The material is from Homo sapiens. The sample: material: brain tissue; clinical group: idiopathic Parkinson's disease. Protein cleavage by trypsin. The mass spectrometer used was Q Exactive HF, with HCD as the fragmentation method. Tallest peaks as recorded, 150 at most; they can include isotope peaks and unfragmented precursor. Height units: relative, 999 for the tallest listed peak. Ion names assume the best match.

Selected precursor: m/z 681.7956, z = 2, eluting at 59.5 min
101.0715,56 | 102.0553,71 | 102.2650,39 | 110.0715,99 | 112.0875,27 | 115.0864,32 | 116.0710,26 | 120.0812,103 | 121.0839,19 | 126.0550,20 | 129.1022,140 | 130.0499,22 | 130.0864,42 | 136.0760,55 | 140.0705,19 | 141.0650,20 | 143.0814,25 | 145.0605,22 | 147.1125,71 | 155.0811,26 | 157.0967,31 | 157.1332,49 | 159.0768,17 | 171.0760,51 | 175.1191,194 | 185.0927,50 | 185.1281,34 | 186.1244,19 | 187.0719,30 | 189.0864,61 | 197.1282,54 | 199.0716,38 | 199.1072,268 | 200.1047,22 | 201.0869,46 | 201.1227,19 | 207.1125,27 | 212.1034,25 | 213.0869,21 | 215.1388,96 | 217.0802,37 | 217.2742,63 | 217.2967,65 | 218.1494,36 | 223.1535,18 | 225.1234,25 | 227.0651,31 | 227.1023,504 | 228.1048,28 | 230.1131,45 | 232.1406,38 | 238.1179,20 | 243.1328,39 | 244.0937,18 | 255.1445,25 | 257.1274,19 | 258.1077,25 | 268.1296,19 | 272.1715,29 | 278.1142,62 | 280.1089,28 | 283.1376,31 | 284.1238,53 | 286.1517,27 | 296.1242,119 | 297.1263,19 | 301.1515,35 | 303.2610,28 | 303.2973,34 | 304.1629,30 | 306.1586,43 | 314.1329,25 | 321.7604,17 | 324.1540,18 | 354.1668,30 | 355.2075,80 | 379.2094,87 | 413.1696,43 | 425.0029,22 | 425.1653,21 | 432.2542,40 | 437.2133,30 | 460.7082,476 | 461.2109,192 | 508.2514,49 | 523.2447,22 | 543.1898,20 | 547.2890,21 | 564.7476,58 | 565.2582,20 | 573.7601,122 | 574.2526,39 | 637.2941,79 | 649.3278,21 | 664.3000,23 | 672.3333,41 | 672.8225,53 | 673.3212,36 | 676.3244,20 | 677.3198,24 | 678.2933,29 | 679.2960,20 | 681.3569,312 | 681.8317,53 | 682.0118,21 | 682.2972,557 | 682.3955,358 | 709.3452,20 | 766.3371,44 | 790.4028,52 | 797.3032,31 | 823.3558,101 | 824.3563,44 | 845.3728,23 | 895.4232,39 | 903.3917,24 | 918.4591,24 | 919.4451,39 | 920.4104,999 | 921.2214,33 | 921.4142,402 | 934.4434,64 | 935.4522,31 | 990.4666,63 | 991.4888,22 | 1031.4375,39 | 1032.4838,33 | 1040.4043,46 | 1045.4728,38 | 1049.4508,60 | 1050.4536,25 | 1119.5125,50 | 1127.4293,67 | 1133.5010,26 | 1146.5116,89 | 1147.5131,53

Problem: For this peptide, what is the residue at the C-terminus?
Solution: Arginine, R.

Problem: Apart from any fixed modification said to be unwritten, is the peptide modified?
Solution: Negative.

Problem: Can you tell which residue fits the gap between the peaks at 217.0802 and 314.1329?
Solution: The residue matching the gap of 97.0527 is proline (P), residue mass 97.0528.

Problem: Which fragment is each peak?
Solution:
a1 102.0553
immonium R-NH3 112.0875
immonium F 120.0812
immonium F isotope 121.0839
int PG 155.0811
int SP-CO 157.0967
int GE-CO 159.0768
y1 175.1191
int SP 185.0927
int GE 187.0719
a2 189.0864
b2-H2O 199.0716
int PE-CO 199.1072
b2 217.0802
int PE 227.1023
int PE isotope 228.1048
y2 232.1406
int EPG 284.1238
b3-H2O 296.1242
b3-H2O isotope 297.1263
b3 314.1329
int PEP 324.1540
y3 379.2094
int EPGE 413.1696
b4-H2O 425.1653
y8 2+ 460.7082
y8 2+ isotope 461.2109
y4 508.2514
y10-H2O 2+ 564.7476
y10 2+ 573.7601
y5 637.2941
y6 766.3371
y7 823.3558
y7 isotope 824.3563
y8-NH3 903.3917
y8 920.4104
y8 isotope 921.4142
y9-H2O 1031.4375
y9 1049.4508
y9 isotope 1050.4536
y10 1146.5116
y10 isotope 1147.5131

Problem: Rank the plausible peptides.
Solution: {"ESPEPGEEEFGR": "99%"}

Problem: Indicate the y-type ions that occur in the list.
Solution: y1, y2, y3, y4, y5, y6, y7, y8, y9 and y10.

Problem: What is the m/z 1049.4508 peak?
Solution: At m/z 1049.4508: y9, corresponding to the last 9 residues (EPGEEEFGR), charge 1+.